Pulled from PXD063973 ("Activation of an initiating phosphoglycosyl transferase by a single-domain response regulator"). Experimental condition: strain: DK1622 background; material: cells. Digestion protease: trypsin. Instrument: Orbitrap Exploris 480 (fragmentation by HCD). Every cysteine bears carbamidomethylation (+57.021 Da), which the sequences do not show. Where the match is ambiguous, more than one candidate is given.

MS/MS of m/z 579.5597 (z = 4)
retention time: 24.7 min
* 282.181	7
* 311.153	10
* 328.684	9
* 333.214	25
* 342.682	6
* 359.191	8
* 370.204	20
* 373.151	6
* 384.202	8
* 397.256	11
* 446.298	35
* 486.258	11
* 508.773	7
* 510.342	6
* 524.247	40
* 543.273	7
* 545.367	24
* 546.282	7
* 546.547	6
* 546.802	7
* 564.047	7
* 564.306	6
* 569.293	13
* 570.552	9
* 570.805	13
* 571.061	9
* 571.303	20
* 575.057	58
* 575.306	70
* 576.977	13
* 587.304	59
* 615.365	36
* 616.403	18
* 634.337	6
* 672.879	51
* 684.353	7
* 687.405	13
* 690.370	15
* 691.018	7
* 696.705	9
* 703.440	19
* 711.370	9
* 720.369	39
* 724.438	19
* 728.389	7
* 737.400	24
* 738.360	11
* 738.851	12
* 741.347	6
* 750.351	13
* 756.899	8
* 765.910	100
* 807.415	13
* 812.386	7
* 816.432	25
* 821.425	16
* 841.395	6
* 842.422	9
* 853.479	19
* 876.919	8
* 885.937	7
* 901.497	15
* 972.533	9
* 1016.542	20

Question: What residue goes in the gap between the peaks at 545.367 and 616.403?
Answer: The peaks are 71.036 apart, matching alanine (A) with residue mass 71.037.

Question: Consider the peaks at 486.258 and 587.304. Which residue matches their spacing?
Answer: The observed gap, 101.046, agrees with the residue mass of threonine (T), 101.048.

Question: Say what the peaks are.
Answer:
  333.214 y3
  446.298 y4
  545.367 y5
  616.403 y6
  703.440 y7
  615.365 y12²⁺
  672.879 y13²⁺
  737.400 y14²⁺
  765.910 y15²⁺
  816.432 y16²⁺
  576.977 y17³⁺
  486.258 b4
  587.304 b5
  684.353 b6
  342.682 b6²⁺
  842.422 b8
  750.351 b14²⁺
  885.937 b17²⁺
  728.389 y14-H2O²⁺
  756.899 y15-H2O²⁺
  569.293 b5-H2O
  384.202 b7-H2O²⁺
  741.347 b14-H2O²⁺
  876.919 b17-H2O²⁺
  575.057 prec-H2O⁴⁺
  575.306 prec-NH3⁴⁺
  359.191 int(KET)

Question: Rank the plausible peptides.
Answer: DLKETPTGEDAREGLSAVISVK
ID confidence: near certain, 99%
Apparently also in the isolation window: HELSGPVYEDVIHLK/3 at m/z 579.31, with y3 397.256, y4 510.342, b5 524.247, b7 720.369, y6 724.438, y7 853.479, y8 1016.542